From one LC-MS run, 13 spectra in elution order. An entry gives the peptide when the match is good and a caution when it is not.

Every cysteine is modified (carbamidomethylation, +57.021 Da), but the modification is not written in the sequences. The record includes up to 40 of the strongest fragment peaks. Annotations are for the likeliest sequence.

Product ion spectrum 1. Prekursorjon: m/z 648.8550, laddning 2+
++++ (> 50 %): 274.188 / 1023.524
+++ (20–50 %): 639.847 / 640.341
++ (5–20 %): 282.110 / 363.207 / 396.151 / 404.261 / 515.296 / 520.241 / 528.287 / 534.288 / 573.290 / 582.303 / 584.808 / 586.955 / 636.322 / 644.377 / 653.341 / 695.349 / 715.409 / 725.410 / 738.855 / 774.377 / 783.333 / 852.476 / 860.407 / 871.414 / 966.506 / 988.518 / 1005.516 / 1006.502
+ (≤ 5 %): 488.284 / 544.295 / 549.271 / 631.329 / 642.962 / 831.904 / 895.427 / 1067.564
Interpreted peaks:
y2 274.188
y4 488.284
y6 644.377
y7 715.409
y8 852.476
y9 966.506
y10 1067.564
y10^2+ 534.288
y11^2+ 584.808
b5 582.303
b6 653.341
b10 1023.524
b6-NH3 636.322
b10-H2O 1005.516
b10-NH3 1006.502
precursor-H2O^2+ 639.847
precursor-NH3^2+ 640.341
Proposed peptides:
1) KTTNHAGVVDVR, probability 0.99
Calculated monoisotopic mass: 1295.6946 Da; Protein match: Uncharacterized protein (MXAN_4211, Q1D4N7); Position in protein: 218-229

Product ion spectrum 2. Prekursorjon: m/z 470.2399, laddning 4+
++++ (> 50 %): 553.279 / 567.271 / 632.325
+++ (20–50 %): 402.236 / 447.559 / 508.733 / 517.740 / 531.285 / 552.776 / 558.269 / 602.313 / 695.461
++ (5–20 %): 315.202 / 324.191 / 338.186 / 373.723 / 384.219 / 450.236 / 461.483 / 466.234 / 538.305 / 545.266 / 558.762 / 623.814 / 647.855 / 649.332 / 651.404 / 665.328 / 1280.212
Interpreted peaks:
y3 315.202
y4 402.236
y5 531.285
y6 632.325
b9^2+ 517.740
b10^2+ 567.271
b11^2+ 623.814
y4-H2O 384.219
b9-H2O^2+ 508.733
b10-H2O^2+ 558.269
b10-NH3^2+ 558.762
b12-H2O^2+ 665.328
Proposed peptides:
1) AQKHEHDTSVITESAPK, probability 0.90
Calculated monoisotopic mass: 1876.9279 Da; Protein match: ATP-dependent Clp protease adapter protein ClpS (clpS, Q1CZL3); Position in protein: 2-18

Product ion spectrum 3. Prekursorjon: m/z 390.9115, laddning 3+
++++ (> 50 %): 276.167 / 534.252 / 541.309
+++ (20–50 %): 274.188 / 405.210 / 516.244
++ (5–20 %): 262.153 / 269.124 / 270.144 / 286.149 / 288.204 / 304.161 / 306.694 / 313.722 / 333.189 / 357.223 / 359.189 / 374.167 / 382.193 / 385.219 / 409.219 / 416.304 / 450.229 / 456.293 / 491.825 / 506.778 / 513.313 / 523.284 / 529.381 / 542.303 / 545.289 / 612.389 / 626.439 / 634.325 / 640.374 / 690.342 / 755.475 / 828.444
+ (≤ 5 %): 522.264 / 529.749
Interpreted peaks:
y3 416.304
y4 529.381
y5 626.439
y5^2+ 313.722
y6 755.475
y8^2+ 491.825
b5 545.289
Proposed peptides:
1) TSKVEPLIRK, probability 0.90
Calculated monoisotopic mass: 1169.7132 Da; Protein match: UTP--glucose-1-phosphate uridylyltransferase (galU, Q1DCE1); Position in protein: 5-14
Further peaks fit a co-eluting peptide: ERVVGVETER (3+, m/z 391.88): y2 304.161, b3 385.219, y3 405.210, y4 534.252, b5 541.309, y6 690.342

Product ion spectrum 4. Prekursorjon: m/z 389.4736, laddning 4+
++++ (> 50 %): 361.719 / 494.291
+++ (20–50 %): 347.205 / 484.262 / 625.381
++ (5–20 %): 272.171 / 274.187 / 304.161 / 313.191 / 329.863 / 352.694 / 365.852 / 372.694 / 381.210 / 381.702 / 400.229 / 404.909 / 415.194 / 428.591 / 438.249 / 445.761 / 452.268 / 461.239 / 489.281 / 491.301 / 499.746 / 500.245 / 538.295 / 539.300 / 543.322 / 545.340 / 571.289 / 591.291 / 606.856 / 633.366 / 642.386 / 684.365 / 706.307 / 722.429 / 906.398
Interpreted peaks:
y3 400.229
y5 625.381
y5^2+ 313.191
y6 722.429
y6^2+ 361.719
y8^2+ 445.761
y9^2+ 494.291
y9^3+ 329.863
y11^2+ 606.856
y11^3+ 404.909
y12^2+ 642.386
y12^3+ 428.591
y13^3+ 452.268
Proposed peptides:
1) AEAAPKPPAPPKPQR, probability 0.99
Calculated monoisotopic mass: 1553.8678 Da; Protein match: Uncharacterized protein (MXAN_1099, Q1DDB4); Position in protein: 67-81

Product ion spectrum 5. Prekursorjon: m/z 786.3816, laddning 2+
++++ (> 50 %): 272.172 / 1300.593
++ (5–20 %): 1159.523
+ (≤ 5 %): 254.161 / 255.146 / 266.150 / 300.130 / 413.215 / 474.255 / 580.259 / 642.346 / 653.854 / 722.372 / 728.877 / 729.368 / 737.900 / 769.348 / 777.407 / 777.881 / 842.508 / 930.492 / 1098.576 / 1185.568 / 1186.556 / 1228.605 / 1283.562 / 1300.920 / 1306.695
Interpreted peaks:
y2 272.172
y13^2+ 728.877
b11 1185.568
b12 1300.593
y2-H2O 254.161
y2-NH3 255.146
b12-NH3 1283.562
precursor-NH3^2+ 777.881
Proposed peptides:
1) DANAWAAETVRDPR, probability 0.60

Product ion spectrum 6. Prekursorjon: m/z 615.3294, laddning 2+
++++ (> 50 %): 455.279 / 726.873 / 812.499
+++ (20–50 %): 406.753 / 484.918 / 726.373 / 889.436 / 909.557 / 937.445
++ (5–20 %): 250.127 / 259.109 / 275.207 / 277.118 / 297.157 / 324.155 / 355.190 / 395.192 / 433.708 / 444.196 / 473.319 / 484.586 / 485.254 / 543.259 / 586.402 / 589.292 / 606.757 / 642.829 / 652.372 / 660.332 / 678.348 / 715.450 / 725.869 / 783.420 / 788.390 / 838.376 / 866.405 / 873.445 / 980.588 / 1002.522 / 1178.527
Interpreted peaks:
y5 589.292
y6 660.332
y7 788.390
y8 889.436
y9 1002.522
Proposed peptides:
1) LNLTQADVAER, probability 0.90
Calculated monoisotopic mass: 1228.6412 Da; Protein match: Transcriptional regulator (MXAN_6103, Q1CZD5); Position in protein: 20-30
Further peaks fit a co-eluting peptide: VPAQM(+15.99)PPEAPPELVAKR (3+, m/z 616.00): y4 473.319, b5 543.259, y5 586.402, y6 715.450, y7 812.499, b8 866.405, y8 909.557, b9 937.445, y9 980.588

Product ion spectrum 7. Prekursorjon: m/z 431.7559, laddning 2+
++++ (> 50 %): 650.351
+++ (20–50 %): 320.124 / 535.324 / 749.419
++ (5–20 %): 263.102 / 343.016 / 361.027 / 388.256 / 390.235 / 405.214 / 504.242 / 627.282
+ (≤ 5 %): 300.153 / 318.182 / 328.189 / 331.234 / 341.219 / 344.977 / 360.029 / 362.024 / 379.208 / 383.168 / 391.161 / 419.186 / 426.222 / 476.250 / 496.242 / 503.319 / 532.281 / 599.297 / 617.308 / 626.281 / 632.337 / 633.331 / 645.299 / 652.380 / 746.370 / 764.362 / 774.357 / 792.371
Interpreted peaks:
y3 331.234
y4 388.256
y5 535.324
y6 650.351
y7 749.419
b3 328.189
b5 532.281
y6-H2O 632.337
y6-NH3 633.331
internal-DF 263.102
internal-FGI 318.182
internal-DFG 320.124
Proposed peptides:
1) LVDFGIAK, probability 0.95
Calculated monoisotopic mass: 861.4960 Da

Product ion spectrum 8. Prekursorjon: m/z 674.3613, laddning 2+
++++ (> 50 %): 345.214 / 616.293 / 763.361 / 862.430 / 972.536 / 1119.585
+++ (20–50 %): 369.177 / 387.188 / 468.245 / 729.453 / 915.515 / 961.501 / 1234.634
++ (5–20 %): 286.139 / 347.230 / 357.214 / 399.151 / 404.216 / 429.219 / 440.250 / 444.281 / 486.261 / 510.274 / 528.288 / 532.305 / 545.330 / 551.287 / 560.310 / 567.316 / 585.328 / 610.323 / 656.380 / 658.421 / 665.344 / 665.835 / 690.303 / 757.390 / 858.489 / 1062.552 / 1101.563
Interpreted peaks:
y3 345.214
y4 444.281
y5 545.330
y6 658.421
y7 729.453
y8 858.489
y9 915.515
y10 972.536
y11^2+ 560.310
y12 1234.634
b7 690.303
Proposed peptides:
1) IDFGGEALTVPTK, probability 0.99
Calculated monoisotopic mass: 1346.7082 Da; Protein match: Polyketide synthase type I (MXAN_4529, Q1D3S6); Position in protein: 417-429
Further peaks fit a co-eluting peptide: DIGTVVFPDADAK (2+, m/z 674.34): b3 286.139, b4 387.188, y4 404.216, b6 585.328, y6 616.293, y7 763.361, y8 862.430, y9 961.501, y10 1062.552

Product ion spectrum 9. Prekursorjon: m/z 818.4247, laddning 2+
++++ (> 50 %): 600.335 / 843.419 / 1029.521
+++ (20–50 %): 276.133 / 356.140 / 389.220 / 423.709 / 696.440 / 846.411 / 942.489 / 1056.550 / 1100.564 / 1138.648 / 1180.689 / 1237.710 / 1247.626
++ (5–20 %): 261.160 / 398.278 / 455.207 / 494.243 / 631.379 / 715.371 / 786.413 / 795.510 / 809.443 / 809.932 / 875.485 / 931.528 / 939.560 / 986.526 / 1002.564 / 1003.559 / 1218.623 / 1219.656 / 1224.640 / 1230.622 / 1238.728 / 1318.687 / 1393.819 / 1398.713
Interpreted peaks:
y5 600.335
y6 715.371
y8 843.419
y9 942.489
y10 1029.521
y11 1100.564
y12 1247.626
b2 261.160
b3 389.220
internal-FQ 276.133
internal-FQFA 494.243
Proposed peptides:
1) IFQFASVGADPQDLK, probability 0.99
Calculated monoisotopic mass: 1634.8304 Da; Protein match: Acyl-[acyl-carrier-protein]--UDP-N-acetylglucosamine O-acyltransferase (lpxA, Q1D387); Position in protein: 58-72

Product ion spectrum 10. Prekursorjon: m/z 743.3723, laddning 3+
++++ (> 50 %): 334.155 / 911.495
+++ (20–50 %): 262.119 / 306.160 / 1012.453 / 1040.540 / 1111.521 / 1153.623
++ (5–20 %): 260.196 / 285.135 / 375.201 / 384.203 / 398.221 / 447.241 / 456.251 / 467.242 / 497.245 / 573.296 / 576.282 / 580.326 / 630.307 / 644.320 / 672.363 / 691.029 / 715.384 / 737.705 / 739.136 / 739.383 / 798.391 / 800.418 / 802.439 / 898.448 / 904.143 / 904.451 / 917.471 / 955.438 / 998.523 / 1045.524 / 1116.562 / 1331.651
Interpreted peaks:
y6 802.439
y7 917.471
y8 1045.524
y9 1116.562
y11 1331.651
b8 798.391
Proposed peptides:
1) GTHQAFGVVTNAQDFMHVLR, probability 0.90
Calculated monoisotopic mass: 2227.0957 Da; Protein match: LOR/SDH bifunctional enzyme conserved domain-containing protein (MXAN_0421, Q1DF81); Position in protein: 331-350

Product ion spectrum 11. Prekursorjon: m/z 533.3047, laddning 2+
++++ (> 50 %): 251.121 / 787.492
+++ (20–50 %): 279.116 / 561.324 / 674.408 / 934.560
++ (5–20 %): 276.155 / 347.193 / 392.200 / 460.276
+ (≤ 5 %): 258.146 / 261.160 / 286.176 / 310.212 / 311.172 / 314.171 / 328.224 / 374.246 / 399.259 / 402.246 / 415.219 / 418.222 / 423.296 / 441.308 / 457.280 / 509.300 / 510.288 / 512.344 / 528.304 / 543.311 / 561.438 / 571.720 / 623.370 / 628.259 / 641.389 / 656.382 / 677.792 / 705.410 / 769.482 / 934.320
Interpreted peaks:
y2 276.155
y3 347.193
y4 460.276
y5 561.324
y6 674.408
y7 787.492
y8 934.560
b2 279.116
b3 392.200
y2-H2O 258.146
y5-H2O 543.311
y7-H2O 769.482
a2 251.121
internal-FL 261.160
internal-TLA 286.176
internal-LIT-H2O 310.212
internal-LAE 314.171
internal-LIT 328.224
internal-FLI 374.246
internal-ITLA 399.259
internal-TLAE 415.219
internal-LITL 441.308
Proposed peptides:
1) MFLITLAEK, probability 0.99
Calculated monoisotopic mass: 1064.5940 Da; Protein match: Type II/IV secretion system protein (MXAN_3107, Q1D7R3); Position in protein: 1-9

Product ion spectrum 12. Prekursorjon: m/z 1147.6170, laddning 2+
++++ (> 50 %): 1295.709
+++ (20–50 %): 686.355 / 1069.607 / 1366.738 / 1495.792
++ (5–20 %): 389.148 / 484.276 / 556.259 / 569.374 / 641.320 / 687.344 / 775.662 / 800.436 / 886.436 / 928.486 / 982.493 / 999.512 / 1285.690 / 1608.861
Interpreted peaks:
y5 569.374
y10 1069.607
y12 1295.709
y13 1366.738
y14 1495.792
y15 1608.861
b6 686.355
b8 928.486
b9 999.512
b9-NH3 982.493
internal-MEQ 389.148
internal-EQLL 484.276
Proposed peptides:
1) ALMEQLLEAPEPFQGAPVVVR, probability 0.90
Calculated monoisotopic mass: 2293.2140 Da; Protein match: histidine kinase (MXAN_0195, Q1DFU6); Position in protein: 393-413

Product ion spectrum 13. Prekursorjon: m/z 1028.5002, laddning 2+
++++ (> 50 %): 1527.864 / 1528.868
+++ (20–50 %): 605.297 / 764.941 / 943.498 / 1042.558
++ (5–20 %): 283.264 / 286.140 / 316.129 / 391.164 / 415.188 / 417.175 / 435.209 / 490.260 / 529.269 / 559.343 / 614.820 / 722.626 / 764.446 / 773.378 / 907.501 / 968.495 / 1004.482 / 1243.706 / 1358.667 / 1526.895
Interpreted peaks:
y4 435.209
b4 490.260
b5 605.297
b7 773.378
b9 943.498
b10 1042.558
internal-FQD 391.164
Proposed peptides:
1) LTFQDPAGLVWEYTTSVE, probability 0.90
Calculated monoisotopic mass: 2054.9837 Da; Protein match: Nucleoside triphosphate pyrophosphohydrolase (MXAN_4741, Q1D370); Position in protein: 379-396

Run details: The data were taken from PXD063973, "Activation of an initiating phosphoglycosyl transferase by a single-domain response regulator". Sample: Myxococcus xanthus DK 1622. Recorded for this sample: strain: DK1622 background; material: cells. Peptides were generated by digestion with trypsin. Instrument = Orbitrap Exploris 480; fragmentation = HCD.